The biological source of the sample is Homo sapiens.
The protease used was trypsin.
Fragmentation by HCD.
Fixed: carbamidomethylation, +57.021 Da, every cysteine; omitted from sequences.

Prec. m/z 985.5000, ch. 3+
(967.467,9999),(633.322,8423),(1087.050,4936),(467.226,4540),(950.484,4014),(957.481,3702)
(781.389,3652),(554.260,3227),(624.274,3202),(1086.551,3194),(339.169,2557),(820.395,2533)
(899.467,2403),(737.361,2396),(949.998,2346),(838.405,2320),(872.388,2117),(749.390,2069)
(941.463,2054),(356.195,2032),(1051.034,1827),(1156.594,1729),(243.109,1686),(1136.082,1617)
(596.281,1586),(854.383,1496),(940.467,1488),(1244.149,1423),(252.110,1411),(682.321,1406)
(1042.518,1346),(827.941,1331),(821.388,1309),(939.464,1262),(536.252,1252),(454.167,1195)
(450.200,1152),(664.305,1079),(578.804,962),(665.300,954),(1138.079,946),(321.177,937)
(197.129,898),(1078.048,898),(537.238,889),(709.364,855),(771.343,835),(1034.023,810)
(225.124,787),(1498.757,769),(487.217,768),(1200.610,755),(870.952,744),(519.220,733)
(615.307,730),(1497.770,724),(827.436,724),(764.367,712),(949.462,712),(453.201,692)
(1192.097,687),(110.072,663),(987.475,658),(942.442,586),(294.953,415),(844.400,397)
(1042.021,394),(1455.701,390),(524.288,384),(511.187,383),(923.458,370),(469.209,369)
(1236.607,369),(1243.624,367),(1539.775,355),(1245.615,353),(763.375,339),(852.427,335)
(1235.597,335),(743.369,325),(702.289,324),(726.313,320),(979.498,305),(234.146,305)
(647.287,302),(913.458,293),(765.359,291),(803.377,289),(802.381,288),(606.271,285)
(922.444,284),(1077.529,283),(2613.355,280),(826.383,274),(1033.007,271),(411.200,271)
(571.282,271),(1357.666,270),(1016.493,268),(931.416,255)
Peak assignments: 234.146: y2 +SK, 321.177: y3 +S, 225.124: y4^2+ +Q, 633.322: y6 +PS, 1156.594: y11, 578.804: y11^2+, 1497.770: y14 +PPF, 749.390: y14^2+, 827.436: y15^2+ +R, 870.952: y16^2+ +S, 899.467: y17^2+ +G, 949.998: y18^2+ +T, 356.195: b3 +QLN, 571.282: b5 +QS, 615.307: y6-H2O, 1042.518: y10-NH3, 941.463: y18-NH3^2+, 1034.023: y19-H2O^2+, 339.169: b3-NH3, 467.226: b4-NH3, 554.260: b5-NH3, 682.321: b6-H2O, 781.389: b7-H2O, 852.427: b8-H2O, 939.464: b17-H2O^2+, 979.498: parent-H2O^3+, 411.200: internal PGQQ, 487.217: internal PSQSS, 827.941: y15^2+ iso1
Peptide call: QLNQSQ(+0.98)VAWTGSRPPFPGQQIPSQSSK (prob. 50%); QLNQSQVAWTGSRPPFPGQQIPSQSSK selected as M+1 (prob. 15%); Q(+0.98)LNQSQVAWTGSRPPFPGQQIPSQSSK (prob. 15%); QLNQ(+0.98)SQVAWTGSRPPFPGQQIPSQSSK (prob. 5%)
Taxon: Homo sapiens; Measured neutral mass: 2953.478 Da